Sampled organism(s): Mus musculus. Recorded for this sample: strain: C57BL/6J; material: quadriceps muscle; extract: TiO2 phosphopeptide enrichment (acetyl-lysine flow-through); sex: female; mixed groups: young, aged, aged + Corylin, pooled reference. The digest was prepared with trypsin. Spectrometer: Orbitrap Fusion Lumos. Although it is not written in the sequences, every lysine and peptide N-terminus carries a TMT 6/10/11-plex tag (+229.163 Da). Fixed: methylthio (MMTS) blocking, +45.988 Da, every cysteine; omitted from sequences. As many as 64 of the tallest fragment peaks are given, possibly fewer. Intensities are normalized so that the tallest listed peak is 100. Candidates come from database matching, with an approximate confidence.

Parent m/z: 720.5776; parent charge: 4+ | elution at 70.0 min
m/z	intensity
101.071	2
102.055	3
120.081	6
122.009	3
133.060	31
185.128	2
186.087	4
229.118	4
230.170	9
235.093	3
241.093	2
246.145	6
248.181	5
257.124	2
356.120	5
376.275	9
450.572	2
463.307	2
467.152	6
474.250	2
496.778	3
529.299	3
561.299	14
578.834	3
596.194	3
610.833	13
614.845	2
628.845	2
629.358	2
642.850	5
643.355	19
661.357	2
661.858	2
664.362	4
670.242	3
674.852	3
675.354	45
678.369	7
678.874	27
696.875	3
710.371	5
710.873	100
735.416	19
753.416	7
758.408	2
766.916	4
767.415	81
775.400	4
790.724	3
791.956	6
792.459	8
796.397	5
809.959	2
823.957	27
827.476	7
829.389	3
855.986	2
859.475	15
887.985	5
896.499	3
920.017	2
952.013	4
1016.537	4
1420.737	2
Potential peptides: {"M[Oxidation]KEEEVEALLAGQEDS[Phospho]NGCIN": 0.99}
Calculated mass: 2878.2842 Da | Observed mass: 2878.281 Da | Specificity: one end was not made by the enzyme
Matched peaks: 133.060 = y1; 246.145 = y2; 496.778 = b4²⁺; 561.299 = b5²⁺; 610.833 = b6²⁺; 675.354 = b7²⁺; 1420.737 = b8; 710.873 = b8²⁺; 767.415 = b9²⁺; 823.957 = b10²⁺; 859.475 = b11²⁺; 887.985 = b12²⁺; 952.013 = b13²⁺; 1016.537 = b14²⁺; 229.118 = y2-NH3; 758.408 = b9-H2O²⁺; 185.128 = int(AL); 186.087 = int(GQ); 257.124 = int(AGQ); 101.071 = immonium Q; 102.055 = immonium E; 230.170 = intact tag